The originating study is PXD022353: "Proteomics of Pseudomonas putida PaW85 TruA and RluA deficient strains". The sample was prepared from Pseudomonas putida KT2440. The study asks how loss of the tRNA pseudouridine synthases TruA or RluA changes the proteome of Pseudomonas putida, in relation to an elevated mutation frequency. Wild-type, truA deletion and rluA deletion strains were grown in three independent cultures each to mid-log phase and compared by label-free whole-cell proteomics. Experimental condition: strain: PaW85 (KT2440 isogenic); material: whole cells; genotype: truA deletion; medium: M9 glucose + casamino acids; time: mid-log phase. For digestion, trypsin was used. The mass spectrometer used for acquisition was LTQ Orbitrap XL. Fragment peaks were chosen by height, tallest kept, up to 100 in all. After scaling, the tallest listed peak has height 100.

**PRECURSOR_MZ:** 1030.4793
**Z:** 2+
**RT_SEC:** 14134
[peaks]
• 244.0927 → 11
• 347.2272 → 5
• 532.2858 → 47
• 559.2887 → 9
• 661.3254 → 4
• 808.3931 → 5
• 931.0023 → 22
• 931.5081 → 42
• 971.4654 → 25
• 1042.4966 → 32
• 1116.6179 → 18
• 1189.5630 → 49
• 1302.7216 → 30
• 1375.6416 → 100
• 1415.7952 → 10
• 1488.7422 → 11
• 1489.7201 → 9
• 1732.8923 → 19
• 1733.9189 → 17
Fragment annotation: 1375.6416 = y10 | 1189.5630 = y9 | 532.2858 = y4 | 1042.4966 = y8 | 971.4654 = y7 | 1488.7422 = y11 | 244.0927 = internal-QD | 808.3931 = y6 | 661.3254 = y5
Proposed peptide: AEQDQIWFAYFEPYPR
Est. probability: 0.99
Calculated monoisotopic mass: 2058.9476 Da | Precursor mass error: -1.7 ppm | Backbone bonds with an ion: 8 of 15 | Source protein: Peptidase M14 domain-containing protein (PP_2364, Q88KC6) | Taxon: Pseudomonas putida | Order not shown by the fragments: A1-Q5, P13-R16
Apparently also in the isolation window: VVKGEMLSVADVEEILSIK (2+), giving 347.2272 = y3 | 1116.6179 = y10 | 1415.7952 = y13 | 1732.8923 = y16